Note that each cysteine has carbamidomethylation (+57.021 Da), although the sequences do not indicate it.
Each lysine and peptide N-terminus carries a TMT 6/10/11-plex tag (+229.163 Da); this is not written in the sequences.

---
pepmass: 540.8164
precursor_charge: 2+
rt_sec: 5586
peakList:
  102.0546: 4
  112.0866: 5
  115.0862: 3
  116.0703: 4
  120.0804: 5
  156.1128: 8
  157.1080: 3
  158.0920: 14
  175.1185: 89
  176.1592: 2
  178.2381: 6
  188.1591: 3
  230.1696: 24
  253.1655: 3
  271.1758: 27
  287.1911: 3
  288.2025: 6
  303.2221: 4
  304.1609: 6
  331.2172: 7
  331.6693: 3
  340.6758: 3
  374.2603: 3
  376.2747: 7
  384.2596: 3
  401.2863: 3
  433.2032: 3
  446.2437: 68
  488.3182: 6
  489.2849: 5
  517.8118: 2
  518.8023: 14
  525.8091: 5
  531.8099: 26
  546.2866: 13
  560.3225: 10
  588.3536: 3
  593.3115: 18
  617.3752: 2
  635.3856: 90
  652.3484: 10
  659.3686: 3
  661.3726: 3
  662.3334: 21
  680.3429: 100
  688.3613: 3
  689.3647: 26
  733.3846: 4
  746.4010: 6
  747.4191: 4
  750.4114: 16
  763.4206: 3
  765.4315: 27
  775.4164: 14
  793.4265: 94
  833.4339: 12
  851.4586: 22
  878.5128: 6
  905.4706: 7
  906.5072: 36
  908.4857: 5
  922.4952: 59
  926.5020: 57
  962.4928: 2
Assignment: TDFSILR
Conf.: firm, 99%
Modified residues: only the fixed ones
Monoisotopic mass: 1079.6178 Da
Precursor mass error: +0.4 ppm
Intensity explained: 69%
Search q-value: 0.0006
Species: Felis catus
Measured neutral mass: 1079.618 Da
Order not fixed by the main ion series: none
Fragment annotation:
  175.1185 y1
  288.2025 y2
  401.2863 y3
  488.3182 y4
  635.3856 y5
  750.4114 y6
  331.2172 b1
  446.2437 b2
  593.3115 b3
  680.3429 b4
  793.4265 b5
  906.5072 b6
  157.1080 y1-18
  158.0920 y1-17
  271.1758 y2-17
  384.2596 y3-17
  617.3752 y5-18
  733.3846 y6-17
  662.3334 b4-18
  775.4164 b5-18
  303.2221 a1
  652.3484 a4
  765.4315 a5
  878.5128 a6
  531.8099 parent-18^2
  112.0866 imm. R-17
  120.0804 imm. F
  230.1696 cleaved tag

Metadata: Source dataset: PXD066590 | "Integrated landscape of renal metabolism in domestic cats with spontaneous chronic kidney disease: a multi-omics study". Source species: Felis catus. Experimental condition: material: kidney cortex. enzyme=trypsin. The data come from Orbitrap Fusion Lumos.